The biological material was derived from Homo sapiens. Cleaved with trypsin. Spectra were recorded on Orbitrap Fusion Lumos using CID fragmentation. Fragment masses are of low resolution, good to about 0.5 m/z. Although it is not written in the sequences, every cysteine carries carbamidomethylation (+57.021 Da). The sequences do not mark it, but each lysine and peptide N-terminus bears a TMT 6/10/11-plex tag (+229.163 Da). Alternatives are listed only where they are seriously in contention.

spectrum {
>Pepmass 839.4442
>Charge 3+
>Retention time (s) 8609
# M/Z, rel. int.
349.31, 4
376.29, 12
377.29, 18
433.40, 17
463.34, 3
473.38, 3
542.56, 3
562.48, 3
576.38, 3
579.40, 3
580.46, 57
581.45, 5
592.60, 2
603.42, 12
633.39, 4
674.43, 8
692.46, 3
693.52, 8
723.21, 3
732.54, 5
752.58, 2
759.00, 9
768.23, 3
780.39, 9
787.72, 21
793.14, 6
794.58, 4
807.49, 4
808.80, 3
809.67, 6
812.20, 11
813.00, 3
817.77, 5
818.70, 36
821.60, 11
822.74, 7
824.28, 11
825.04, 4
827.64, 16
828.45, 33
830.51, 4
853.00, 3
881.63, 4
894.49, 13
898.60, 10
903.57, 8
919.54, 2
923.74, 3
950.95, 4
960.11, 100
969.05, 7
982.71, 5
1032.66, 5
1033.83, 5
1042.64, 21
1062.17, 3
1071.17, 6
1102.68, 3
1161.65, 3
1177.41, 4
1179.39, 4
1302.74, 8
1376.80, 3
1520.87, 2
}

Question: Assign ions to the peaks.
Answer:
| m/z | ion |
|---|---|
| 376.29 | y1 +K |
| 433.40 | y2 +G |
| 580.46 | y3 +F |
| 693.52 | y4 +I |
| 794.58 | y5 +T |
| 881.63 | y6 +S |
| 982.71 | y7 +T |
| 919.54 | b7 |
| 1032.66 | b8 +I |
| 1161.65 | b9 +E |
| 1376.80 | b11 +TN |
| 732.54 | b12 2+ +S |
| 818.70 | b14 2+ +AT |
| 969.05 | b17 2+ +STI |
| 1042.64 | b18 2+ +F |
| 1071.17 | b19 2+ +G |
| 898.60 | y15-H2O 2+ |
| 759.00 | b13-H2O 2+ |
| 853.00 | b15-H2O 2+ |
| 903.57 | b16-H2O 2+ |
| 960.11 | b17-H2O 2+ |
| 1062.17 | b19-H2O 2+ |
| 473.38 | a3 |
| 581.45 | y3 13C |

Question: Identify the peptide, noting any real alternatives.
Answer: GTLSDSEIETNSATSTIFGK (prob. 0.99)

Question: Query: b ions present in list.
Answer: b7, b8, b9, b11, b12, b14, b17, b18 and b19.

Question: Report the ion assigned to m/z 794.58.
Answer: The peak at m/z 794.58 belongs to y5, i.e. the last 5 residues (TIFGK), charge 1+.